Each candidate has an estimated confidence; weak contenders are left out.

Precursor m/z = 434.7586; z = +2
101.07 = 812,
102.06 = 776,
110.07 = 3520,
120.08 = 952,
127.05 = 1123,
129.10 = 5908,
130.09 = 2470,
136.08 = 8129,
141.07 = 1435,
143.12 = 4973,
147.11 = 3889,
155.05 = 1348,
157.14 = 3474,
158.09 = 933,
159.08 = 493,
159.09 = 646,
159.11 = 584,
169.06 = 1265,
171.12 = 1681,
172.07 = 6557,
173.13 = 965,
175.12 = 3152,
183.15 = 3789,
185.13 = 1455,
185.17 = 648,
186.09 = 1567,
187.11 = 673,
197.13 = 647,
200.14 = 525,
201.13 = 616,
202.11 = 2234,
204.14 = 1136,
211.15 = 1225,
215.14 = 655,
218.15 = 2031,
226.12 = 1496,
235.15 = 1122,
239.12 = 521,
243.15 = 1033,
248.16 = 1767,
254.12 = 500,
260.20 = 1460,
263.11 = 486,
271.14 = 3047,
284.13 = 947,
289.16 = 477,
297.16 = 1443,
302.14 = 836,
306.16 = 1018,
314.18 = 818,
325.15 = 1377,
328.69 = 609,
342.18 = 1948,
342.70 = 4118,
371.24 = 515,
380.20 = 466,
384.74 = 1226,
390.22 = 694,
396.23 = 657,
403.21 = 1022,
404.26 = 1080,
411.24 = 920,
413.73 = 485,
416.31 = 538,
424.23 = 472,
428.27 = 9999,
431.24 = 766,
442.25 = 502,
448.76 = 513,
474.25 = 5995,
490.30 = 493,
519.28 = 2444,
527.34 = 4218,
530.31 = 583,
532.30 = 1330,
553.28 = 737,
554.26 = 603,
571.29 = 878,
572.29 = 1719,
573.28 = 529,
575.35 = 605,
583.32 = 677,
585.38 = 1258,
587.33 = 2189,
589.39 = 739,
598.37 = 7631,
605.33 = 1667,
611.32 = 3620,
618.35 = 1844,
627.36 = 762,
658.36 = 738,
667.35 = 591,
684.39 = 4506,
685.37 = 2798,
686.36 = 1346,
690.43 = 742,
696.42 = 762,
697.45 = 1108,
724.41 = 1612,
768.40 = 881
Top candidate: GNVAVPVGR
Confidence: 99%
Molecular formula: C37H65N13O11 | Calculated mass: 867.4926 Da | Precursor mass error: +11.5 ppm | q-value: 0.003 | Order not shown by the fragments: G1-N2, P6-G8
Fragment annotation: {"b2-NH3": 155.05, "y1-NH3": 158.09, "b2": 172.07, "y1": 175.12, "a3": 243.15, "b3-NH3": 254.12, "b3": 271.14, "y3-NH3": 314.18, "b4-NH3": 325.15, "b4": 342.18, "y4-NH3": 411.24, "b5-NH3": 424.23, "y4": 428.27, "y5": 527.34, "y6": 598.37, "y7": 697.45}

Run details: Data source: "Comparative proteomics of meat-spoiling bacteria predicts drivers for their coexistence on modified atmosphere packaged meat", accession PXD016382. Sample conditions: material: bacterial cells; medium: meat simulation medium; time: exponential growth phase. Digestion enzyme: trypsin. The peptide ions were fragmented by HCD; the mass spectrometer was Q Exactive HF-X.